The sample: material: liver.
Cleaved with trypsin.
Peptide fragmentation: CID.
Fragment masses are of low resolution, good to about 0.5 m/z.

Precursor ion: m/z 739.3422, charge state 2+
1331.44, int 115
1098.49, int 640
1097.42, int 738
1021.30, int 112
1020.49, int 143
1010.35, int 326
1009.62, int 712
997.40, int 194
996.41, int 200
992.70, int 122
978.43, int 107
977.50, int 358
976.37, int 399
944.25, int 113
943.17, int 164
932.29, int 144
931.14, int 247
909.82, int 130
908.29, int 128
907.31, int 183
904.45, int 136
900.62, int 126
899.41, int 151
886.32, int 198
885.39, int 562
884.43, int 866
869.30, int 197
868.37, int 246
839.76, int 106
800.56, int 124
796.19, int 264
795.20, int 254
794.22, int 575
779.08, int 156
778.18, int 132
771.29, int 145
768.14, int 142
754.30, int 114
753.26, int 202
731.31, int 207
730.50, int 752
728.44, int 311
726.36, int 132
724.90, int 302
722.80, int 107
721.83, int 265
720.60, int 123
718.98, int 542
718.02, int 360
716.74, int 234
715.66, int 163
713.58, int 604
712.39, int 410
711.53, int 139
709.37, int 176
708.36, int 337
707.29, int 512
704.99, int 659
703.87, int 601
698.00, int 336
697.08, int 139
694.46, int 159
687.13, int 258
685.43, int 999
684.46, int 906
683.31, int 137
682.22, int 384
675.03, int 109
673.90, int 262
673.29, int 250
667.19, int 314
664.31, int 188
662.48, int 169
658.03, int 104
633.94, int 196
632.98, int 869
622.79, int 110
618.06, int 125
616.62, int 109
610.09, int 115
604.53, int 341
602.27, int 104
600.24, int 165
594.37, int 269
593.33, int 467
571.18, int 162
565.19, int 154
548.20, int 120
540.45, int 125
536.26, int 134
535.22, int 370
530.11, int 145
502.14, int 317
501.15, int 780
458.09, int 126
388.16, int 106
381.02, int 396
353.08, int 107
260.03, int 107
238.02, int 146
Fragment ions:
260.03  y_2
388.16  y_3
535.22  y_4
682.22  y_5
753.26  y_6
868.37  y_7
996.41  y_8
1097.42  y_9
381.02  b_2
610.09  b_4
796.19  b_6
943.17  b_7
1331.44  b_10
778.18  b_6-H2O
779.08  b_6-NH3
353.08  a_2
730.50  p-H2O²⁺
536.26  y_4 iso1
683.31  y_5 iso1
754.30  y_6 iso1
944.25  b_7 iso1
1098.49  y_9 iso1
First choice: [Carbamidomethyl]-YC[Carbamidomethyl]TQDAFFQIK
Reliability: probable
Calculated mass: 1476.6708 Da | Precursor mass error: -0.6 ppm | Intensity explained: 20% | Bonds covered: 9 of 10 | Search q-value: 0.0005